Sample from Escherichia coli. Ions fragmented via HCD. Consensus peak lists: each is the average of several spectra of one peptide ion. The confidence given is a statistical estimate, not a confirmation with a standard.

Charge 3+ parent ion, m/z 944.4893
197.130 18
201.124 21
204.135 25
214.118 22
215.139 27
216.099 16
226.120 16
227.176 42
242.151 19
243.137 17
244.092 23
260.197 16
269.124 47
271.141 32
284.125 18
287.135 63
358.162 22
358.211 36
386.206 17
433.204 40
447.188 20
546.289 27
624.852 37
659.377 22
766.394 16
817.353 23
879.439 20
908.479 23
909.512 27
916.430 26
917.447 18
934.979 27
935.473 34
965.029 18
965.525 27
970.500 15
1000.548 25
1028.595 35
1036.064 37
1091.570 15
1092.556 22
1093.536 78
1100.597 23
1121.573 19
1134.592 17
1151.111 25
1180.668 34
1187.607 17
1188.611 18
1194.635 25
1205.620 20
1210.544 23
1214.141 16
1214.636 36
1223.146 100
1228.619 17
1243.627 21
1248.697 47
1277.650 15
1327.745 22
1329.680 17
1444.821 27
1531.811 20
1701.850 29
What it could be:
* ATN(deam)VGSTEAALNGLHVDGTLHLLLGGDGK - 0.85
* ATNVGSTEAALN(deam)GLHVDGTLHLLLGGDGK - 0.15
These differ only in where the modification sits.
Modifications: deamidation on N3
Formula: C121H199N35O43
Calculated monoisotopic mass: 2830.4461 Da
Order taken from the database: A1-V4, N12-L14, H15-D17, G18-L20, H21-L22, G26-D27, G28-K29
Peak annotations under the best match: 204.135 = y2 +GK, 433.204 = y5 +GGD, 546.289 = y6 +L, 659.377 = y7 +L, 909.512 = y9 +HL, 1180.668 = y12 +GTL, 1531.811 = y15 +HVD, 766.394 = y15(2+), 908.479 = y18(2+) +NGL, 965.029 = y19(2+) +L, 1000.548 = y20(2+) +A, 1036.064 = y21(2+) +A, 1100.597 = y22(2+) +E, 1151.111 = y23(2+) +T, 1194.635 = y24(2+) +S, 1223.146 = y25(2+) +G, 1228.619 = b25(2+), 358.162 = y4-H2O, 1277.650 = y13-H2O, 1091.570 = y22-H2O(2+), 1214.141 = y25-H2O(2+), 1214.636 = y25-NH3(2+), 1134.592 = b23-H2O(2+), 965.525 = y19(2+) 13C